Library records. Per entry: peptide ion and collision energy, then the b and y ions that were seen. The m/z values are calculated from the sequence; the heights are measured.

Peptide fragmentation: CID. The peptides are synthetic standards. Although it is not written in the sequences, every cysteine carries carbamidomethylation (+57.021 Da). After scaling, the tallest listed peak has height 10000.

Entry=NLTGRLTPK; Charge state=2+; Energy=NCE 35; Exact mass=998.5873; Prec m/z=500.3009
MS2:
147.113, int 173 y(1)
228.134, int 1716 b(2)
229.652, int 155 y(4)++
244.166, int 4265 y(2)
271.656, int 13 b(5)++
307.703, int 8 y(5)++
329.182, int 372 b(3)
336.214, int 45 y(6)++
345.213, int 396 y(3)
386.203, int 17 b(4)
386.737, int 2169 y(7)++
427.248, int 341 b(8)++
443.279, int 1743 y(8)++
458.297, int 128 y(4)
542.305, int 468 b(5)
614.398, int 135 y(5)
655.389, int 662 b(6)
671.420, int 2505 y(6)
756.436, int 10000 b(7)
772.468, int 8857 y(7)
853.489, int 243 b(8)
885.552, int 116 y(8)

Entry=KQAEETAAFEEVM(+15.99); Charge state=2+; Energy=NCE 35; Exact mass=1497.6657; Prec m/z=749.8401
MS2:
257.161, int 211 b(2)
265.122, int 978 y(2)
328.198, int 185 b(3)
344.169, int 198 b(6)++
394.164, int 1033 y(3)
415.206, int 209 b(8)++
457.241, int 757 b(4)
523.207, int 1710 y(4)
553.262, int 725 b(10)++
586.283, int 1646 b(5)
617.783, int 2571 b(11)++
667.317, int 6816 b(12)++
670.275, int 2651 y(5)
687.331, int 2140 b(6)
741.312, int 10000 y(6)
758.368, int 1447 b(7)
812.349, int 663 y(7)
829.405, int 3809 b(8)
913.397, int 1506 y(8)
976.473, int 3337 b(9)
1042.440, int 2079 y(9)
1105.516, int 1588 b(10)
1171.482, int 250 y(10)
1234.559, int 1671 b(11)
1242.519, int 267 y(11)
1333.627, int 3608 b(12)
1370.578, int 435 y(12)

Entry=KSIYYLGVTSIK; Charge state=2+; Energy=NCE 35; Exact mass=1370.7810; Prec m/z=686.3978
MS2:
216.134, int 263 b(2)
260.197, int 290 y(2)
329.218, int 569 b(3)
347.229, int 757 y(3)
359.229, int 10 y(7)++
384.718, int 14 b(6)++
413.229, int 73 b(7)++
448.277, int 1826 y(4)
462.763, int 237 b(8)++
492.282, int 1061 b(4)
513.287, int 85 b(9)++
522.292, int 49 y(9)++
547.345, int 894 y(5)
556.803, int 47 b(10)++
578.834, int 23 y(10)++
604.366, int 5513 y(6)
613.345, int 53 b(11)++
622.350, int 206 y(11)++
655.345, int 1837 b(5)
717.451, int 4368 y(7)
768.429, int 2415 b(6)
825.451, int 670 b(7)
880.514, int 7388 y(8)
924.519, int 1631 b(8)
1025.567, int 1003 b(9)
1043.577, int 7842 y(9)
1112.599, int 972 b(10)
1156.661, int 4512 y(10)
1225.683, int 2524 b(11)
1243.693, int 10000 y(11)

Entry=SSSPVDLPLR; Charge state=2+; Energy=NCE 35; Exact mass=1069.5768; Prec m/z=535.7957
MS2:
175.071, int 298 b(2)
175.119, int 298 y(1)
262.103, int 349 b(3)
288.203, int 51 y(2)
356.721, int 60 y(6)++
359.156, int 60 b(4)
385.256, int 3274 y(3)
405.248, int 8066 y(7)++
448.764, int 10000 y(8)++
458.225, int 551 b(5)
492.280, int 147 y(9)++
498.340, int 1489 y(4)
573.251, int 951 b(6)
613.367, int 1388 y(5)
686.336, int 1609 b(7)
712.435, int 399 y(6)
783.388, int 56 b(8)
809.488, int 4780 y(7)
896.472, int 1427 b(9)
896.520, int 1427 y(8)
983.552, int 9 y(9)

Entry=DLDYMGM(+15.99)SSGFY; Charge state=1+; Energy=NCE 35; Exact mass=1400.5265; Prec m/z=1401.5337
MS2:
473.203, int 55 y(4)
507.209, int 81 b(4)
560.235, int 121 y(5)
638.249, int 167 b(5)
695.271, int 145 b(6)
707.271, int 271 y(6)
764.292, int 1400 y(7)
842.306, int 2529 b(7)
895.332, int 1177 y(8)
929.338, int 1414 b(8)
1016.370, int 1490 b(9)
1058.396, int 1091 y(9)
1073.391, int 1281 b(10)
1173.423, int 681 y(10)
1220.460, int 10000 b(11)
1286.507, int 87 y(11)

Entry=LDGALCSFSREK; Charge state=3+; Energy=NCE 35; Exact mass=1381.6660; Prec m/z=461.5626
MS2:
147.113, int 32 y(1)
229.118, int 1443 b(2)
260.148, int 42 y(4)++
276.155, int 14 y(2)
286.140, int 111 b(3)
333.682, int 111 y(5)++
357.177, int 154 b(4)
377.198, int 157 y(6)++
432.257, int 49 y(3)
457.213, int 144 y(7)++
470.261, int 22 b(5)
513.755, int 5547 y(8)++
519.289, int 104 y(4)
549.274, int 431 y(9)++
554.266, int 44 b(10)++
577.785, int 10000 y(10)++
618.788, int 142 b(11)++
630.292, int 19 b(6)
635.298, int 4902 y(11)++
666.357, int 88 y(5)
717.324, int 37 b(7)
753.389, int 61 y(6)
913.420, int 5 y(7)
1026.504, int 9 y(8)